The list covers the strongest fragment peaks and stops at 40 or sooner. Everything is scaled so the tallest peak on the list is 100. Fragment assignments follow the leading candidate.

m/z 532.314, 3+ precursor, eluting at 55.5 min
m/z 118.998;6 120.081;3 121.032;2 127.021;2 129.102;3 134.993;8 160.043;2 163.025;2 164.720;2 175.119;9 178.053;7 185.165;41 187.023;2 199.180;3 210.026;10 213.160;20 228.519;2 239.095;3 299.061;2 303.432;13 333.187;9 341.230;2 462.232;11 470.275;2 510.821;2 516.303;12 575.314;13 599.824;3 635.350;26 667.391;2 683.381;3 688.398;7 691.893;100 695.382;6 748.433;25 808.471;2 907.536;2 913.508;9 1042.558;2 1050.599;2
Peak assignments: 175.12 y1; 333.19 y3; 462.23 y4; 575.31 y5; 688.40 y6; 913.51 y8; 1042.56 y9; 599.82 y10++; 635.35 y11++; 691.89 y12++; 748.43 y13++; 213.16 b2; 907.54 b8; 683.38 y12-NH3++; 185.17 a2; 341.23 int. LAR; 470.28 int. LARE
Best hit: VLLAREPQLIESAR - 99%
Share of listed intensity explained: 74%
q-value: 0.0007
Source protein: Ribosome production factor 2 homolog (Dvir\GJ22542, B4M0W7)
Observed mass: 1593.920 Da
Order not fixed by the main ion series: P7-Q8, S12-A13

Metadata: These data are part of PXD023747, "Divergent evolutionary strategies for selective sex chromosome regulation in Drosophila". Sampled organism(s): Drosophila virilis. Conditions of this sample: treatment: FLAG pull-down of MSL2vir-FLAG; extract: anti-FLAG affinity purification, on-bead tryptic digest. The digesting enzyme was trypsin. The spectra come from Q Exactive HF, and fragmentation was by HCD.